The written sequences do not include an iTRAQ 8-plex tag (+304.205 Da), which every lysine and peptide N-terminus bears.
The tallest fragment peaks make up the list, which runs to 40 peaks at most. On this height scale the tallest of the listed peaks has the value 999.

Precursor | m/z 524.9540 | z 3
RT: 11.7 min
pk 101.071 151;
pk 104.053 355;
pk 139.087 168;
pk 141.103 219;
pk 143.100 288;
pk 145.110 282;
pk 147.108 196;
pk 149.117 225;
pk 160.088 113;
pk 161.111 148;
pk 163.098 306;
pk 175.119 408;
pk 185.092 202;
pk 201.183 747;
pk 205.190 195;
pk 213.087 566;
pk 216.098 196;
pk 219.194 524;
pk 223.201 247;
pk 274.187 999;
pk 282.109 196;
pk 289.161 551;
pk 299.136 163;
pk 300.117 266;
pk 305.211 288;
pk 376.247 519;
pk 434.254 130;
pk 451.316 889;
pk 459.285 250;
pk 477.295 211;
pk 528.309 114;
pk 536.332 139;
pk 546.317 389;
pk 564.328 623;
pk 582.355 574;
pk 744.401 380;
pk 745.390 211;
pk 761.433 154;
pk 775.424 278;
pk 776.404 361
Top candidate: ATSPDSQMK
Reliability: confident, 99%
Mods: only the fixed ones | Formula: C52[13C]14H113N17[15N]2O22S | Calculated monoisotopic mass: 1571.8439 Da | Intensity explained: 39% | Bonds covered: 6 of 8 | Observed mass: 1571.840 Da
Peak annotations: 451.316 is y1 | 564.328 is b3 | 582.355 is y2 | 376.247 is b1 | 546.317 is b3-H2O | 776.404 is b5 | 104.053 is imm. M | 305.211 is intact tag | 300.117 is internal SPD | 459.285 is b2-H2O | 477.295 is b2 | 282.109 is internal SPD-H2O | 101.071 is imm. Q | 536.332 is a3

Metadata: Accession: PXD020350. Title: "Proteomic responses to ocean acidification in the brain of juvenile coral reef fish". Sample origin: Acanthochromis polyacanthus. Sample conditions: material: whole brain; time: juvenile, 5 weeks old; extract: protein, tryptic peptides, SCX fractionated; mixed channels: control and elevated CO2 (short-term, long-term, inter-generational) for sensitive and tolerant parental phenotypes. Protein cleavage by trypsin. Spectra were acquired on Q Exactive HF.